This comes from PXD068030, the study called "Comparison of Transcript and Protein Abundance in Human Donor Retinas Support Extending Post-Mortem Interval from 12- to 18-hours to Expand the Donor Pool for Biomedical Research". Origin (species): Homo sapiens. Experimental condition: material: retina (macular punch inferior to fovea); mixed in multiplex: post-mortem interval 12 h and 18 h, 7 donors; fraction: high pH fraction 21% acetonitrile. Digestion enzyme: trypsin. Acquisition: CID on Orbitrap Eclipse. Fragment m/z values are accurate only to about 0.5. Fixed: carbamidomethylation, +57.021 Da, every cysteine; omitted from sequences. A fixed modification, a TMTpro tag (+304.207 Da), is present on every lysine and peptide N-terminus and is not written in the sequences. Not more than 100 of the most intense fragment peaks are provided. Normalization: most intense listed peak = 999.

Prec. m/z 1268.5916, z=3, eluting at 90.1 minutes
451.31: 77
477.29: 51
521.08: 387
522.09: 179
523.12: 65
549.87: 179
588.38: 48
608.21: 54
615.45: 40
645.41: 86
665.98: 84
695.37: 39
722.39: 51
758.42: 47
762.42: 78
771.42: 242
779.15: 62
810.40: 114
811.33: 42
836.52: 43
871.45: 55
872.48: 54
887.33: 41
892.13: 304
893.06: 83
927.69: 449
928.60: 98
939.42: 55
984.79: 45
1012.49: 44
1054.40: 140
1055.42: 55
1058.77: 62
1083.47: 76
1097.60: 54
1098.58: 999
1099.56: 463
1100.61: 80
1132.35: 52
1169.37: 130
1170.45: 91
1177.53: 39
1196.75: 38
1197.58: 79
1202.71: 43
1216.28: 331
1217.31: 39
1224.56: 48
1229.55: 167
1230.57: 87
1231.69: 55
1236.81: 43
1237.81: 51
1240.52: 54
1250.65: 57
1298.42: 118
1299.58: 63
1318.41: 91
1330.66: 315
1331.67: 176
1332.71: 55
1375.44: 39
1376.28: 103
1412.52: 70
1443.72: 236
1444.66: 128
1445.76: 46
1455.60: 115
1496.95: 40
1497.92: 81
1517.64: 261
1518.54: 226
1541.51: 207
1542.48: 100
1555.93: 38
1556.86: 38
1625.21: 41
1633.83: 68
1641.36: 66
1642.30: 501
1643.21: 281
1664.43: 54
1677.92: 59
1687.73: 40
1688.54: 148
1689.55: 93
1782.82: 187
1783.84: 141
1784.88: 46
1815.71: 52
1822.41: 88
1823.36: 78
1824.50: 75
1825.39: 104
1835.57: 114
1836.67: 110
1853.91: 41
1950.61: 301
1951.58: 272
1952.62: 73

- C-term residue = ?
  K = lysine.

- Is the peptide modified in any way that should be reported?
  None.

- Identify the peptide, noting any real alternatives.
  GDMSDEDDENEFFDAPEIITMPENLGHK, 99%

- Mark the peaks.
    451.31 y1
  477.29 b2
  549.87 y7^2
  588.38 y2
  608.21 b3
  615.45 y8^2
  645.41 y3
  665.98 y9^2
  695.37 b4
  722.39 y10^2
  758.42 y4
  771.42 b11^2
  810.40 b5
  811.33 b5 13C
  892.13 y13^2
  927.69 y14^2
  939.42 b6
  1054.40 b7
  1055.42 b7 13C
  1098.58 y7
  1099.56 y7 13C
  1169.37 b8
  1170.45 b8 13C
  1196.75 y18^2
  1229.55 y8
  1230.57 y8 13C
  1298.42 b9
  1299.58 b9 13C
  1318.41 y20^2
  1330.66 y9
  1331.67 y9 13C
  1412.52 b10
  1443.72 y10
  1444.66 y10 13C
  1497.92 y23^2
  1541.51 b11
  1542.48 b11 13C
  1688.54 b12
  1689.55 b12 13C
  1782.82 y13
  1783.84 y13 13C
  1835.57 b13
  1836.67 b13 13C
  1853.91 y14
  1950.61 b14
  1951.58 b14 13C

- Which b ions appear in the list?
  b2, b3, b4, b5, b6, b7, b8, b9, b10, b11, b12, b13 and b14.

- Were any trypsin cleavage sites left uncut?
  No, none.